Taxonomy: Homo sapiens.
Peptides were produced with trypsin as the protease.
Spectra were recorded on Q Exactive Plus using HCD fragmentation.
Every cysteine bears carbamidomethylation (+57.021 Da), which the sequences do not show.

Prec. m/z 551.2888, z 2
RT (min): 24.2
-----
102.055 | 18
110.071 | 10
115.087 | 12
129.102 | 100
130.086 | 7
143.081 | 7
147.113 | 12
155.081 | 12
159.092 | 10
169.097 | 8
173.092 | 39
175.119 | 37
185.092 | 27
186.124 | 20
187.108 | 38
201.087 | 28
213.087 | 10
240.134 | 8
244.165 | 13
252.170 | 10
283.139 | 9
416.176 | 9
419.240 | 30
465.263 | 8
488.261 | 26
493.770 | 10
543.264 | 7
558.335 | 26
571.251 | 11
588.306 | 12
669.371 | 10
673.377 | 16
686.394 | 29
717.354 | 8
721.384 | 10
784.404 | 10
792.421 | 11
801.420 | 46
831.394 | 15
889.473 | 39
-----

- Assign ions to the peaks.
  175.119 = y1 +R; 558.335 = y5; 686.394 = y6 +Q; 801.420 = y7 +D; 465.263 = y8²⁺ +K; 493.770 = y9²⁺ +G; 416.176 = b4; 669.371 = y6-NH3; 283.139 = b3-H2O

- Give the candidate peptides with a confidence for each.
  DGKDQGINVR
Confidence: secure
Other possibilities: n/a

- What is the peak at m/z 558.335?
  That peak, m/z 558.335, is y5: the last 5 residues (GINVR), charge 1+.

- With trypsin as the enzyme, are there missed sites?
  Count: 1. Location: after K3.

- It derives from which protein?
  Epsin-2 (EPN2, O95208), residues 115 to 124.

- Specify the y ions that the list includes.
  y1, y5, y6, y7, y8 and y9.